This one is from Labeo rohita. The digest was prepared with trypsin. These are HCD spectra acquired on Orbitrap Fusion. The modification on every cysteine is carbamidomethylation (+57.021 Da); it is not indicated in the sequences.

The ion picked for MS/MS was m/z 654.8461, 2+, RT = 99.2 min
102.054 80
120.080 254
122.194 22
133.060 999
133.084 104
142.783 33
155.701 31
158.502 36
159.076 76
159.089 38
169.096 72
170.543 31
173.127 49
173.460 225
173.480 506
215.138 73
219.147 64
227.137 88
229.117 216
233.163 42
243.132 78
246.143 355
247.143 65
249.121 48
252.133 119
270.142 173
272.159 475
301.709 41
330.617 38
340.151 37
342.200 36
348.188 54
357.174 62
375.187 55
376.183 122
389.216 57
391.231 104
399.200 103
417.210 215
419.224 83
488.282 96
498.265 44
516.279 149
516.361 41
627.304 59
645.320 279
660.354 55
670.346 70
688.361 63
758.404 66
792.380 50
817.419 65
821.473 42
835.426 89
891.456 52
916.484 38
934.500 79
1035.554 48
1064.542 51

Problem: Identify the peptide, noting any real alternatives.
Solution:
1) TGLFPATFVELN - 99%

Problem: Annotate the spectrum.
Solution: 102.054 (immonium E); 120.080 (immonium F); 133.060 (y1); 159.076 (b2); 169.096 (int. PA); 215.138 (int. EL-28); 219.147 (int. FV-28); 229.117 (y2-17); 243.132 (int. EL); 246.143 (y2); 247.143 (int. FV); 249.121 (int. TF); 252.133 (int. PAT-18); 270.142 (int. PAT); 272.159 (b3); 342.200 (int. VEL); 348.188 (int. TFV); 357.174 (y3-18); 375.187 (y3); 376.183 (int. FVE); 391.231 (a4); 417.210 (int. FPAT); 419.224 (b4); 488.282 (a5); 498.265 (b5-18); 516.279 (b5); 645.320 (int. PATFVE); 670.346 (b7-18); 688.361 (b7); 817.419 (b8-18); 835.426 (b8); 916.484 (b9-18); 934.500 (b9)

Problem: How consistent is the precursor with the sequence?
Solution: That is an error of +1.1 ppm, since the calculated m/z is 654.8454.